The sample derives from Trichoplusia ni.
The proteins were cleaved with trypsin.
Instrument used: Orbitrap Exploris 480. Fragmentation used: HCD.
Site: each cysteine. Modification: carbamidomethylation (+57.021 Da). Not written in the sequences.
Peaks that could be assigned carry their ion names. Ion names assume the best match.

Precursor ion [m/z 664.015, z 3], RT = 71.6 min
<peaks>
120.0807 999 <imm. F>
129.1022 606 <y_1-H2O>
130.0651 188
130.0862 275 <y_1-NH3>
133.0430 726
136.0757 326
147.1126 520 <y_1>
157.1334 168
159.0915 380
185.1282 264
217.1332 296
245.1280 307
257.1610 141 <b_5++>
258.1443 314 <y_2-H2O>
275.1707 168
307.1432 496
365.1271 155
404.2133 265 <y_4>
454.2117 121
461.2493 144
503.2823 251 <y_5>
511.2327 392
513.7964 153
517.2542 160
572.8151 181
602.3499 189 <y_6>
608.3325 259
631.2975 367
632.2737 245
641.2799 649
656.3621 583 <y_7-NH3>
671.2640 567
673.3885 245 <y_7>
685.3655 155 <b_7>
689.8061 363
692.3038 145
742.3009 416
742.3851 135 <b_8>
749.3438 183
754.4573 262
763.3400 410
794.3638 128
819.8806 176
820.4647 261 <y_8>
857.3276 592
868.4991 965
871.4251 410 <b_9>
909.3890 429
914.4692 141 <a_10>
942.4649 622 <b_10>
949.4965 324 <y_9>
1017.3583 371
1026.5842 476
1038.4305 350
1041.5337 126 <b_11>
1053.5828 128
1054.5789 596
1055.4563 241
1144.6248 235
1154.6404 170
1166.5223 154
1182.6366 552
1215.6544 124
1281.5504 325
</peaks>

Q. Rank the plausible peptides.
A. AVRSVGDGEAVEFAVVAGEK
Reliability: very strong

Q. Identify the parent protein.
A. Y-box factor homolog isoform X1 (LOC113495753, A0A7E5VQ94), residues 82 to 101.

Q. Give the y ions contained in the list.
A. y1, y4, y5, y6, y7, y8 and y9.